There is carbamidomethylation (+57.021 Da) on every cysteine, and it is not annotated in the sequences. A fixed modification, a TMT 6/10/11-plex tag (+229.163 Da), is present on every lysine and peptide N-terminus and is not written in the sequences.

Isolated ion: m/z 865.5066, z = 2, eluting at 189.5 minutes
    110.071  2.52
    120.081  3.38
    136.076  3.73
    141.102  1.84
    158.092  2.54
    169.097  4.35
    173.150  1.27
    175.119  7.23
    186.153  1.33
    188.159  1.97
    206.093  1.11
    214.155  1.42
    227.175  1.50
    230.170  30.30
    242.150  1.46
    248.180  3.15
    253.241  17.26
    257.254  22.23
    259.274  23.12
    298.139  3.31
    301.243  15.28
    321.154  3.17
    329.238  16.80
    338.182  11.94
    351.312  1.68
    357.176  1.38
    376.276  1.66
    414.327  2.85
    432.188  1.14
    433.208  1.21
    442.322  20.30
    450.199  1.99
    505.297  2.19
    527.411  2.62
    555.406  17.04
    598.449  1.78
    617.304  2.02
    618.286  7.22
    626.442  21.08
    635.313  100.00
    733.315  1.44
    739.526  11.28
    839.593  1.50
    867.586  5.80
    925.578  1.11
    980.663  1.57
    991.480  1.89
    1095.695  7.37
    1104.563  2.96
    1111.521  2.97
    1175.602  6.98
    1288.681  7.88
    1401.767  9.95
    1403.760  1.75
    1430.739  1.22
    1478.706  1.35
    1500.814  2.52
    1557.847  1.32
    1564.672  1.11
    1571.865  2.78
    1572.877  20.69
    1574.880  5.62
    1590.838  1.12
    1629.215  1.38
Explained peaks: 175.119 (y1); 338.182 (y2); 635.313 (y5); 991.480 (y8); 1104.563 (y9); 1175.602 (y10); 1288.681 (y11); 1401.767 (y12); 329.238 (b1); 442.322 (b2); 555.406 (b3); 626.442 (b4); 739.526 (b5); 867.586 (b6); 980.663 (b7); 1095.695 (b8); 158.092 (y1-NH3); 321.154 (y2-NH3); 450.199 (y3-NH3); 617.304 (y5-H2O); 618.286 (y5-NH3); 733.315 (y6-NH3); 301.243 (a1); 414.327 (a2); 527.411 (a3); 598.449 (a4); 839.593 (a6); 141.102 (PA-CO internal); 169.097 (PA internal); 214.155 (LQ-CO internal); 227.175 (LL internal); 242.150 (LQ internal); 298.139 (PAE internal); 357.176 (QLD internal); 136.076 (Y immonium); 230.170 (intact tag)
Plausible peptides:
- VLLALQLDPAEYR [0.99]
PTMs: only the fixed ones
Molecular formula: C77[13C]4H133N18[15N]O22
Theoretical neutral mass: 1728.9977 Da
Bonds covered: 10 of 12
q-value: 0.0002
Observed mass: 1728.999 Da
Stretches of unproven order: P9-E11

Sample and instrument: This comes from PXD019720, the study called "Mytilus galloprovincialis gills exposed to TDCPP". Species: Mytilus galloprovincialis. The sample: run type: fraction series; material: gills; mixed conditions: control, solvent control (acetone) and TDCPP 10 µg/L at 7 and 28 days; extract: high pH reversed-phase peptide fraction; fraction: fraction 7. Digest: trypsin. What were the spectra measured on? LTQ Orbitrap Elite.